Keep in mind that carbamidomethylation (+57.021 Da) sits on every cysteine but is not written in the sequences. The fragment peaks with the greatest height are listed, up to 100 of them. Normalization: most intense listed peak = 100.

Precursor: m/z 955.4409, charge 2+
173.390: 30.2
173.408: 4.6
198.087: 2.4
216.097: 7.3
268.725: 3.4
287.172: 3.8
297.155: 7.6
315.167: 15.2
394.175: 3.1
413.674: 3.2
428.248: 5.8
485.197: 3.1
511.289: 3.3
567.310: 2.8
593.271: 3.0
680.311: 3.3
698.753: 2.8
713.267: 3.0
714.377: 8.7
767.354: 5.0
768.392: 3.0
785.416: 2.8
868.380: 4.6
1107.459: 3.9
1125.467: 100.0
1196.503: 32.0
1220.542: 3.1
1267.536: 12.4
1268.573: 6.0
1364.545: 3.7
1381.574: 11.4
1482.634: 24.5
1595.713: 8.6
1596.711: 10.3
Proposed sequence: NTVITNAAPCTSSQASCK (very high, 99%)
Modified residues: only the fixed ones
Theoretical neutral mass: 1908.8670 Da
Share of listed intensity explained: 81%
From protein: Periplasmic oligopeptide-binding protein (oppA, A0A0D8FXN5)
Residues: 502-519
Protein's organism: Ferrimicrobium acidiphilum
Measured neutral mass: 1908.867 Da
Peptide ends: one end was not made by the enzyme
Stretches of unproven order: N1-T2, P9-C10, T11-S12, Q14-A15, S16-K18
What each peak is: 1125.467 y10, 1196.503 y11, 1482.634 y14, 315.167 b3, 1267.536 y12, 1381.574 y13, 1596.711 y15 isotope, 714.377 b7, 1595.713 y15, 297.155 b3-H2O, 216.097 b2, 428.248 b4, 868.380 y8, 1107.459 y10-H2O, 287.172 a3, 1364.545 y13-NH3, 680.311 y6, 511.289 b5-H2O, 394.175 y3, 593.271 y5, 768.392 b8-NH3, 785.416 b8, 198.087 b2-H2O

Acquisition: Sample: Ferrimicrobium acidiphilum DSM 19497. Proteins were proteolysed with trypsin. Fragmentation was carried out by HCD, with Orbitrap Fusion as the instrument.